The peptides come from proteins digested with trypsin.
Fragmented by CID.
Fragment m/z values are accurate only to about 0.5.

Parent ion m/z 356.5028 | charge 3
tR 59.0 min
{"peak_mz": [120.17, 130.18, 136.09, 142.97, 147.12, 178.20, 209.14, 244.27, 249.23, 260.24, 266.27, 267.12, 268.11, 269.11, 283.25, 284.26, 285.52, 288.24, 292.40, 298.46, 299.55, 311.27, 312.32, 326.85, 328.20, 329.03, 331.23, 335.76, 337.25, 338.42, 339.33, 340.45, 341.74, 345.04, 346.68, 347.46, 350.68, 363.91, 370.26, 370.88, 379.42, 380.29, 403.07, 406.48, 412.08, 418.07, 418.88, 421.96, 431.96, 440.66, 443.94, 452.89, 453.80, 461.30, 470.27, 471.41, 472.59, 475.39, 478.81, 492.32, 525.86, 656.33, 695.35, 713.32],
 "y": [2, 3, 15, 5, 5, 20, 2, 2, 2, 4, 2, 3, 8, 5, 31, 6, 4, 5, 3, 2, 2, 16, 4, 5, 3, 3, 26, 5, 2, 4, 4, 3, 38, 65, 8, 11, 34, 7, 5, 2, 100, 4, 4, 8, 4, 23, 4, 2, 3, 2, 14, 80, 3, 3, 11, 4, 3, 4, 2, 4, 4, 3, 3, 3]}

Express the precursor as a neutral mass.
Neutral mass = 3 × (m/z − 1.00728) = 1066.487 Da.

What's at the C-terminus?
Lysine, symbol K.

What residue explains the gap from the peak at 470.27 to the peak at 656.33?
The difference is 186.06, which corresponds to tryptophan (W), residue mass 186.08.

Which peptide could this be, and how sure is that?
YFTWDAHK
Assignment confidence: high, 99%
Close rivals: nothing close

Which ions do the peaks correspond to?
147.12 (y1) | 178.20 (y3 2+) | 470.27 (y4) | 656.33 (y5) | 379.42 (y6 2+) | 452.89 (y7 2+) | 311.27 (b2) | 713.32 (b5) | 443.94 (y7-H2O 2+) | 283.25 (a2) | 350.68 (prec-H2O 3+) | 120.17 (imm(F)) | 136.09 (imm(Y)) | 471.41 (y4 M+1)

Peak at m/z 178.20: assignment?
You are looking at y3 2+ at m/z 178.20, which corresponds to the last 3 residues (AHK), charge 2+.

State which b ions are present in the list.
b2 and b5.